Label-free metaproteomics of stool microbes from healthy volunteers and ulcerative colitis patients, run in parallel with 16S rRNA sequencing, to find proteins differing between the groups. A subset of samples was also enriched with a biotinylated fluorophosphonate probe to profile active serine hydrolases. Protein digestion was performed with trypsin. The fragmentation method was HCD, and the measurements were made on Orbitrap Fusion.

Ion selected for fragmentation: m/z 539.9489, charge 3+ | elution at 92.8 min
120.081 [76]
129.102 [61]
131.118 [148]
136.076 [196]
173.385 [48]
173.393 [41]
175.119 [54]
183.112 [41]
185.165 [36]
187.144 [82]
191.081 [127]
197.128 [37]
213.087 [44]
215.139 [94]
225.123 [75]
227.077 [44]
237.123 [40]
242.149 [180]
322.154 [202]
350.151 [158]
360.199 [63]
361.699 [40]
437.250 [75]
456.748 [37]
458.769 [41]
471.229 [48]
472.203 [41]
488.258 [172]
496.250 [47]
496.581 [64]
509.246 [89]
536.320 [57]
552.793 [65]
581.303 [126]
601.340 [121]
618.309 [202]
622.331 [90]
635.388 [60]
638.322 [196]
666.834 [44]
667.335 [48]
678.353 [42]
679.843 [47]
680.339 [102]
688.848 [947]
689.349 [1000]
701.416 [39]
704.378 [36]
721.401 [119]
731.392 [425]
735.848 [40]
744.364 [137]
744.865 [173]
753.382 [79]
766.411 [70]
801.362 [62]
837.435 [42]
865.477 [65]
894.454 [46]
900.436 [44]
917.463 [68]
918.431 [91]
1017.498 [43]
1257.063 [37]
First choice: LQTNGAVPDVLQQGR, carrying a sodium ion in place of a proton (+21.982 Da) at an undetermined site
Chance of being right: 0.90
Measured neutral mass: 1616.825 Da
Peak assignments:
175.119	y1
225.123	b2-NH3
242.149	b2
360.199	y3
471.229	y4-NH3
488.258	y4
496.250	b5-H2O
552.793	y10^2+
581.303	y11^2+
601.340	y5
638.322	y12^2+
667.335	b7-NH3
679.843	y13-H2O^2+
680.339	y13-NH3^2+
688.848	y13^2+
689.349	y13^2+ iso1
744.364	y14-NH3^2+
744.865	y14-NH3^2+ iso1
918.431	b9
1017.498	b10